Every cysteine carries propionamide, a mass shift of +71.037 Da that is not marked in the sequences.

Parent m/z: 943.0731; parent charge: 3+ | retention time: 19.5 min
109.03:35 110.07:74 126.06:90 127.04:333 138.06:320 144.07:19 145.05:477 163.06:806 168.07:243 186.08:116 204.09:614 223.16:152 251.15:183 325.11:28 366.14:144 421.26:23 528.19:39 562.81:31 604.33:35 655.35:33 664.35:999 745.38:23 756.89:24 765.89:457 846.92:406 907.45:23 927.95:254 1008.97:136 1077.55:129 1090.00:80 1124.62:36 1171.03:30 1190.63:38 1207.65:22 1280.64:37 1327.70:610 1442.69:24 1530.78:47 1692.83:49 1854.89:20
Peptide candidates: {"HIGINVN(HexNAc2Hex8)TTR": 0.90}
PTMs: an N-glycan of composition HexNAc2Hex8 on N7
Formula: C111H187N19O65
Precursor error: +2.2 ppm
Peak labels:
110.07	Imm-H
138.06	HexNAc fragment
144.07	HexNAc fragment
168.07	HexNAc-2H2O
186.08	HexNAc-H2O
204.09	HexNAc
223.16	a2+
251.15	b2+
366.14	HexHexNAc
421.26	b4+
528.19	Hex2HexNAc
562.81	Y0++
664.35	Y1++
765.89	Y2++
846.92	Y3++
927.95	Y4++
1008.97	Y5++
1124.62	Y0+
1327.70	Y1+
1530.78	Y2+
1692.83	Y3+
1854.89	Y4+

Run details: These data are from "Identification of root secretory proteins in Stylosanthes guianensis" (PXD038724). The sample was taken from Stylosanthes guianensis. Conditions of this sample: strain: Reyan No.5; material: root exudate; medium: modified Magnavaca's nutrient solution (hydroponic); extract: SDS-PAGE stacking gel band, in-gel trypsin digest. The digesting enzyme was trypsin. The instrument in this experiment was Q Exactive.